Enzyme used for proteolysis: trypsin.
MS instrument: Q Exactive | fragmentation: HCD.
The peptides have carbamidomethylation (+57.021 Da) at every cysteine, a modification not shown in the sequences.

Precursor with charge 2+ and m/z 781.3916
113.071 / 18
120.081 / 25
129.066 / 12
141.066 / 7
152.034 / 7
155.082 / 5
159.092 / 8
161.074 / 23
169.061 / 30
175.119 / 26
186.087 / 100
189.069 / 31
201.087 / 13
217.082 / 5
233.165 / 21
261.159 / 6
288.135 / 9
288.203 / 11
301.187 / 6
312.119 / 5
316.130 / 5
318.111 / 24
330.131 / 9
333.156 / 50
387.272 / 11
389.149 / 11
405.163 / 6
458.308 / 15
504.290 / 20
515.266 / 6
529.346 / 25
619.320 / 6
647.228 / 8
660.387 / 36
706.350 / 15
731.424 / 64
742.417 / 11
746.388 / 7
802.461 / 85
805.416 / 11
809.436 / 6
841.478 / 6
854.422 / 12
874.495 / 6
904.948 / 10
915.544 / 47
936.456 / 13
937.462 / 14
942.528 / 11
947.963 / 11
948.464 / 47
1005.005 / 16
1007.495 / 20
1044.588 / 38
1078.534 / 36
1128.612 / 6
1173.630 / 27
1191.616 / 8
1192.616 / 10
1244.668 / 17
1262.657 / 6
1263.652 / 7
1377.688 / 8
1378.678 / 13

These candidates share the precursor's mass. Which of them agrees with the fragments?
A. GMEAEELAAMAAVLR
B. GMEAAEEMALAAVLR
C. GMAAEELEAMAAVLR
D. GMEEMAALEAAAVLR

Selected: A, GMEAEELAAMAAVLR. Matched b and y ions: 16 for A, 10 for B, 8 for C and 8 for D.

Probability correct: 0.99
Annotation: {"161.074": "a2", "175.119": "y1", "189.069": "b2", "201.087": "int(EA)", "288.203": "y2", "312.119": "int(EAE-H2O)", "318.111": "b3", "330.131": "int(EAE)", "387.272": "y3", "389.149": "b4", "458.308": "y4", "529.346": "y5", "647.228": "b6", "660.387": "y6", "731.424": "y7", "802.461": "y8", "915.544": "y9", "1044.588": "y10", "1173.630": "y11", "1244.668": "y12"}